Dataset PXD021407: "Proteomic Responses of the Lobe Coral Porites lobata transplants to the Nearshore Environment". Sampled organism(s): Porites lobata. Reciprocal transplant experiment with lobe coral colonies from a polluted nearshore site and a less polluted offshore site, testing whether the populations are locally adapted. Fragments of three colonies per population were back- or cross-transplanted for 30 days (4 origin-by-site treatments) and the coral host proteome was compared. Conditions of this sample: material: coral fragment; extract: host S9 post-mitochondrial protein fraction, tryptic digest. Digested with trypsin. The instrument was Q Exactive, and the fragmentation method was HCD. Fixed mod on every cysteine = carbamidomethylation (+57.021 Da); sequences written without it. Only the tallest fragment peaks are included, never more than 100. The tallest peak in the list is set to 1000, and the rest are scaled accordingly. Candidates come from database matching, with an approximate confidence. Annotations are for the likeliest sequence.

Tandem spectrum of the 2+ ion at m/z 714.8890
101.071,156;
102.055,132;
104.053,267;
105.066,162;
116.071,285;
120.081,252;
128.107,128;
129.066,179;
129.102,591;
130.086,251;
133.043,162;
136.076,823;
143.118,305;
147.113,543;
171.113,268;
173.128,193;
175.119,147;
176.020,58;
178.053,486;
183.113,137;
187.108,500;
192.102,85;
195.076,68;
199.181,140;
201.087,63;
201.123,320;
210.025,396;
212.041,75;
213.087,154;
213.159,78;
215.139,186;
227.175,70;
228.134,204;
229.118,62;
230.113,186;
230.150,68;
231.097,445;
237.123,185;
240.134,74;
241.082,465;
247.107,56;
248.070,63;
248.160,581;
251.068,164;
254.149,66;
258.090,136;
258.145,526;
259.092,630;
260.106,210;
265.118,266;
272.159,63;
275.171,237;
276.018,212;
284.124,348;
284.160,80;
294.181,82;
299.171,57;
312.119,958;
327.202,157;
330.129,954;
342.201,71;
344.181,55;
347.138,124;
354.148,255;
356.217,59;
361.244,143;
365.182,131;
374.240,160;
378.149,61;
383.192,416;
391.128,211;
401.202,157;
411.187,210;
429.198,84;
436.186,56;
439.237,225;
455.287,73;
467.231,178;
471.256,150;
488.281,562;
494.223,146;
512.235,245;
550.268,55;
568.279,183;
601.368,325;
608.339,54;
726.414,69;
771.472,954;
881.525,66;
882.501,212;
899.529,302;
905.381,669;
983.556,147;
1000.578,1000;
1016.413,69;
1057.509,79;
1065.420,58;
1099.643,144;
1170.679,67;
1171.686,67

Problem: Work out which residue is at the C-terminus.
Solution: K (lysine).

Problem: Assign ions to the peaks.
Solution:
147.113,y1
275.171,y2
374.240,y3
488.281,y4
601.368,y5
771.472,y7
899.529,y8
1000.578,y9
1099.643,y10
1170.679,y11
259.092,b2
330.129,b3
429.198,b4
129.102,y1-H2O
130.086,y1-NH3
258.145,y2-NH3
471.256,y4-NH3
882.501,y8-NH3
983.556,y9-NH3
241.082,b2-H2O
312.119,b3-H2O
411.187,b4-H2O
512.235,b5-H2O
102.055,a1
231.097,a2
401.202,a4
143.118,internal-AV-CO
171.113,internal-AV
173.128,internal-VT-CO
183.113,internal-VT-H2O
199.181,internal-LI-CO
201.087,internal-EA
201.123,internal-VT
227.175,internal-LI
228.134,internal-IN
230.113,internal-TQ
254.149,internal-AVT-H2O
272.159,internal-AVT
299.171,internal-QGL
327.202,internal-INV
101.071,Q immonium
1171.686,y11 13C

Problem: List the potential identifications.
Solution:
#1 EEAVTQGLINVQK (prob. 0.99)

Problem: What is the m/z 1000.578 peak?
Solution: mz=1000.578; ion=y9; description=the last 9 residues (TQGLINVQK), charge 1+